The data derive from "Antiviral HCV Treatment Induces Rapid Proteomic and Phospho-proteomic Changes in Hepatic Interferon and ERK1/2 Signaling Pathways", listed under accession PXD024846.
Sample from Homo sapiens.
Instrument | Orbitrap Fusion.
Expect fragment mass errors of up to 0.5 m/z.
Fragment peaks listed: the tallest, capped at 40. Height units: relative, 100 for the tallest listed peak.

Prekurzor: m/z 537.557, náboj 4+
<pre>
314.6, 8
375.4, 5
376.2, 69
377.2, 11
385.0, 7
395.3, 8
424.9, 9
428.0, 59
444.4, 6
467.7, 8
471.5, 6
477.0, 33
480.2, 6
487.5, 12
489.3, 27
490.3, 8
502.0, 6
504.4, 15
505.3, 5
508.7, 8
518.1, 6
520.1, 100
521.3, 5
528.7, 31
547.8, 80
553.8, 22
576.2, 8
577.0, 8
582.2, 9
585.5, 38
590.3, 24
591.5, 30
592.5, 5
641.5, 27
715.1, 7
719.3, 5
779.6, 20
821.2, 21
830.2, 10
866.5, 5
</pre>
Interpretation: (tmt)-RK(tmt)S(ph)ELEFETLK(tmt)
Est. probability: 0.99
Lower-ranked matches: none close
PTMs: a TMT 6/10/11-plex tag on the N-terminus, a TMT 6/10/11-plex tag on K2, phosphorylation on S3 and a TMT 6/10/11-plex tag on K11
Calculated mass: 2146.2008 Da
Matched intensity: 66%
Source protein: WD repeat-containing protein 44 (WDR44, Q5JSH3)
Protein positions: 260-270
Organism: Homo sapiens
Neutral mass: 2146.199 Da
Identified fragments:
<pre>
314.6, 8 ?
375.4, 5 ?
376.2, 69 y1
377.2, 11 y1 iso1
385.0, 7 ?
395.3, 8 b6-H3PO4^3
424.9, 9 y5-H2O^2
428.0, 59 b6^3
444.4, 6 ?
467.7, 8 ?
471.5, 6 ?
477.0, 33 b7^3
480.2, 6 ?
487.5, 12 b8-H3PO4^3
489.3, 27 y2
490.3, 8 y2 iso1
502.0, 6 ?
504.4, 15 ?
505.3, 5 ?
508.7, 8 ?
518.1, 6 ?
520.1, 100 b8^3 or b4^2
521.3, 5 ?
528.7, 31 ?
547.8, 80 ?
553.8, 22 b9^3
576.2, 8 ?
577.0, 8 b5^2
582.2, 9 ?
585.5, 38 ?
590.3, 24 y3
591.5, 30 b10^3
592.5, 5 ?
641.5, 27 b6^2
715.1, 7 b7^2
719.3, 5 y4
779.6, 20 b8^2
821.2, 21 b9-H2O^2
830.2, 10 b9^2
866.5, 5 y5
</pre>